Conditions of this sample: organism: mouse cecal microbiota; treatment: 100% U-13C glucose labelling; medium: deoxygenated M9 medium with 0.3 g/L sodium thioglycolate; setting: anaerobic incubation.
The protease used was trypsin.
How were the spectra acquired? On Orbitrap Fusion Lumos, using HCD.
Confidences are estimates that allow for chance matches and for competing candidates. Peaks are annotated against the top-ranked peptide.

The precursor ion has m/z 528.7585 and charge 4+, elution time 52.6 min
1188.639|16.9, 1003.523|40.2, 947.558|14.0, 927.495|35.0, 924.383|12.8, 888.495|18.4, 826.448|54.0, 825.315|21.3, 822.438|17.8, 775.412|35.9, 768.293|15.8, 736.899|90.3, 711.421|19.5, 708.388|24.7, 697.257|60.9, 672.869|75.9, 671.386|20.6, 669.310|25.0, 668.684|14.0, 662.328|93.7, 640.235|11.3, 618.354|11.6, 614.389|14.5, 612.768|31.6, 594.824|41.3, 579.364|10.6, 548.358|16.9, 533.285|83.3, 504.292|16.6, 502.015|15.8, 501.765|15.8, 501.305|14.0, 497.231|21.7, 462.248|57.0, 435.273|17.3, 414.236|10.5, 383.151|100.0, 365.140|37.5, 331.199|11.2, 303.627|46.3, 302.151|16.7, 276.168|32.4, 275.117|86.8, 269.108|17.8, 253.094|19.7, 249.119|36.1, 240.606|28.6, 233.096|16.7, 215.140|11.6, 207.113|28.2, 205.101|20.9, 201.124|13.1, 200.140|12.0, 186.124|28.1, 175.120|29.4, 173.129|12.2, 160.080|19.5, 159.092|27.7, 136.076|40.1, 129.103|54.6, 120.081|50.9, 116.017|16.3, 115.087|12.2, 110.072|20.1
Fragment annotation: 110.072 is imm. H; 159.092 is imm. W; 175.120 is y1; 186.124 is internal GK; 240.606 is b4++; 269.108 is b2; 276.168 is y2; 365.140 is b3-H2O; 383.151 is b3; 414.236 is internal GKDL; 462.248 is y3; 533.285 is y4; 594.824 is y10++; 612.768 is b12++; 640.235 is b5; 662.328 is y5; 669.310 is b13++; 672.869 is y12++; 697.257 is b6; 708.388 is y13++; 736.899 is y14++; 768.293 is b7; 775.412 is y6; 825.315 is b8; 888.495 is y7; 924.383 is b9; 1003.523 is y8; 1188.639 is y10
Call: HMNPC[+57.0215]GAGVGKDLLEAWTR - confident, 99%
Backbone bonds with an ion: 16 of 18
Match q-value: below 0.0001
Order taken from the database: H1-M2, G10-K11